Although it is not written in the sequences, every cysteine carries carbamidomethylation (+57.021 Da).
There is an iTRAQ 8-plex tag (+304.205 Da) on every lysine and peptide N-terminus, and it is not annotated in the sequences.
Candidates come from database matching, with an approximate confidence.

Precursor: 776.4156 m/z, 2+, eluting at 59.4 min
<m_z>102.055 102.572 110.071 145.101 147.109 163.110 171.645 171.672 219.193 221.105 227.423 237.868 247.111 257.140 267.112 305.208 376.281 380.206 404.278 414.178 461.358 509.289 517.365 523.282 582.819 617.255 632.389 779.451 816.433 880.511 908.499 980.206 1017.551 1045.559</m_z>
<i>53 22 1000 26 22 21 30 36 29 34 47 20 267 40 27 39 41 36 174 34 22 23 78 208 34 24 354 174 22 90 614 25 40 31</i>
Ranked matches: {"VLDFEHFLPM": "98%"}
Modifications: only the fixed ones
Share of listed intensity explained: 81%
Precursor neutral mass: 1550.817 Da
Termini: one end was not made by the enzyme
Residues the ladder does not order: F7-L8, P9-M10
Peak labels: 247.111 [y2]; 404.278 [b1]; 517.365 [b2]; 632.389 [b3]; 779.451 [b4]; 908.499 [b5]; 1045.559 [b6]; 523.282 [b6^2]; 376.281 [a1]; 414.178 [internal-FEH]; 102.055 [immonium E]; 110.071 [immonium H]

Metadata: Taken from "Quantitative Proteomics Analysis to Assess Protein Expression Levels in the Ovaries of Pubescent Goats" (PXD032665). This sample is of Capra hircus origin. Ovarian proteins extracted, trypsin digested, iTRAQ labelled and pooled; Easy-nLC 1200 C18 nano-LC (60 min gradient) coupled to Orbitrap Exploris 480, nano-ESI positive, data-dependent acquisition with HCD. The sample was digested using trypsin.